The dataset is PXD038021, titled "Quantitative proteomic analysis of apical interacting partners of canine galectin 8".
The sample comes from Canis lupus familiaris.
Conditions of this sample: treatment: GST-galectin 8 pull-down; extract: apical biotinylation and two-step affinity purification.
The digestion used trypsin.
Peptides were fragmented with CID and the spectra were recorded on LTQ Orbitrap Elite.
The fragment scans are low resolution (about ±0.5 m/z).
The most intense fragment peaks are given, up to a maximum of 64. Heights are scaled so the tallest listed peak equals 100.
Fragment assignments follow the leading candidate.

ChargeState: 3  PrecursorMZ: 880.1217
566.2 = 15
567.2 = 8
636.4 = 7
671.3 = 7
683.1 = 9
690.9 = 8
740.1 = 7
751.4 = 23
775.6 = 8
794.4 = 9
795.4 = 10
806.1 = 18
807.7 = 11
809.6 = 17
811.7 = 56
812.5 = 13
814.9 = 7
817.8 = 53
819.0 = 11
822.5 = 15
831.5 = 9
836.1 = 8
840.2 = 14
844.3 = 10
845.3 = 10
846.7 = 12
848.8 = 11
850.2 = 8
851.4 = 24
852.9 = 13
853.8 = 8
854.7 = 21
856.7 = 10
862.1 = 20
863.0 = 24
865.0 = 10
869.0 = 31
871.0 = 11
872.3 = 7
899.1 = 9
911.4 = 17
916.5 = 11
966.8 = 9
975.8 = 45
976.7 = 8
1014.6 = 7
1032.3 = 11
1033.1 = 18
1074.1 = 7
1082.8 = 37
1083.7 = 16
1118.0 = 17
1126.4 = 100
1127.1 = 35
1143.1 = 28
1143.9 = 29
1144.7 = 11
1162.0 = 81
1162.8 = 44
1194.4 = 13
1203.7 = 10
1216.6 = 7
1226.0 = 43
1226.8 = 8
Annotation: y(5) at 566.2 | y(12) 2+ at 683.1 | y(15) 2+ at 854.7 | y(16) 2+ at 911.4 | y(17) 2+ at 975.8 | y(19) 2+ at 1082.8 | y(20) 2+ at 1126.4 | y(21) 2+ at 1162.0 | y(22) 2+ at 1226.0 | y(22) 3+ at 817.8 | y(23) 3+ at 851.4 | b(17) 2+ at 916.5 | b(21) 2+ at 1143.1 | y(22)-H2O 2+ at 1216.6 | b(7)-H2O at 671.3 | b(10)-H2O at 1014.6 | y(18) 2+ or b(10) at 1032.3
Match: STQASTLELTEISKENVLKPDTPH (0.99)
Modified residues: none; Elemental formula: C113H188N30O42; Calculated mass: 2637.3497 Da; Cleavages seen: 12 of 23